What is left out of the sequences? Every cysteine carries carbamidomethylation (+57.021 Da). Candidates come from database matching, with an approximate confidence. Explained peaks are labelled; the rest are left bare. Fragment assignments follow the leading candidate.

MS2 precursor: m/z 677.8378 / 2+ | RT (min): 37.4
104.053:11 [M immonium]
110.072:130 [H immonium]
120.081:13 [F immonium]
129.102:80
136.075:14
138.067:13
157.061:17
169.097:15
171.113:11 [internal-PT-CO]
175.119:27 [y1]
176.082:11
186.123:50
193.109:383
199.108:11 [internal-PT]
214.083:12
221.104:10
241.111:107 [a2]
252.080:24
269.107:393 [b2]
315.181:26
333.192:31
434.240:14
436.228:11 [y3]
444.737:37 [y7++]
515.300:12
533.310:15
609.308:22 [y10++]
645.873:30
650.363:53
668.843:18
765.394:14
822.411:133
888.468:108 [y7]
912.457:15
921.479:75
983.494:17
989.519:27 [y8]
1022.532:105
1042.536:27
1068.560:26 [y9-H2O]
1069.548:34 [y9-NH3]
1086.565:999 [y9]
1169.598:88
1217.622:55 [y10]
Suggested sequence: HMPTPNQLFNR (almost certain, 99%)
PTMs: none; Elemental formula: C59H91N19O16S; Calculated monoisotopic mass: 1353.6612 Da; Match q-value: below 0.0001; Protein match: Malate synthase (SMACR_05223, A0A8S8ZTF3); Species: Sordaria macrospora; Neutral mass: 1353.661 Da; Stretches of unproven order: P5-L8, F9-N10

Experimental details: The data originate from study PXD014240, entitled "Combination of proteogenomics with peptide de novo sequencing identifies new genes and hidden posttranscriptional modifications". Species: Sordaria macrospora. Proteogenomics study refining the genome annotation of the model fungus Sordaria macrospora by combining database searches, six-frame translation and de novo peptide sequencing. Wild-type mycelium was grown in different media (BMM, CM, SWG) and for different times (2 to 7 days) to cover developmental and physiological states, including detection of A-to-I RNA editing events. The sample: strain: R19027 (wild type); genotype: wild type; genome: PRJNA391581; material: mycelium; time: 7 days; medium: BMM liquid medium; method: trypsin digestion, pH 8. The protease used was trypsin.